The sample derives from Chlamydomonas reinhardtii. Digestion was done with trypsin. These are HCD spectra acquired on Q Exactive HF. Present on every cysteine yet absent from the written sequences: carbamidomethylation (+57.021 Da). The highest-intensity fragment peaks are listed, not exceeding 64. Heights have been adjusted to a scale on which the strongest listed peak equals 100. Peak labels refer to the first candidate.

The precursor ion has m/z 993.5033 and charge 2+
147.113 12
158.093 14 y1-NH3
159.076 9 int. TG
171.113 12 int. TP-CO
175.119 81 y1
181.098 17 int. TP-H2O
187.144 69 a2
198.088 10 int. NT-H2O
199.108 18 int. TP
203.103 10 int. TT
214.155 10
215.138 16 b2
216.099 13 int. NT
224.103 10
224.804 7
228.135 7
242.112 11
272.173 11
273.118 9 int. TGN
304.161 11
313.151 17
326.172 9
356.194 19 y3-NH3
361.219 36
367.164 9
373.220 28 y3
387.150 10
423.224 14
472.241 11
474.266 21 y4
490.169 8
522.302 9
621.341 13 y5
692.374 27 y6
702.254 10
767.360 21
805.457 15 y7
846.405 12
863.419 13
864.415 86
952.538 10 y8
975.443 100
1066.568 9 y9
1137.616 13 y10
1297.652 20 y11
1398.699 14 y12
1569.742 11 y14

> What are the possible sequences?
TITTGNTCANFLAFTPTR
Conf.: confident, 99%

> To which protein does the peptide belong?
Uncharacterized protein (CHLRE_09g392867v5, A0A2K3DCH9), residues 2511 to 2528 (shared; other genes: 1).

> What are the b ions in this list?
b2.

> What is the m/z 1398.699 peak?
The signal at m/z 1398.699 is annotated y12: the last 12 residues (TCANFLAFTPTR), charge 1+.

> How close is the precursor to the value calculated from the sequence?
Calc. m/z 993.4911, error +12.3 ppm.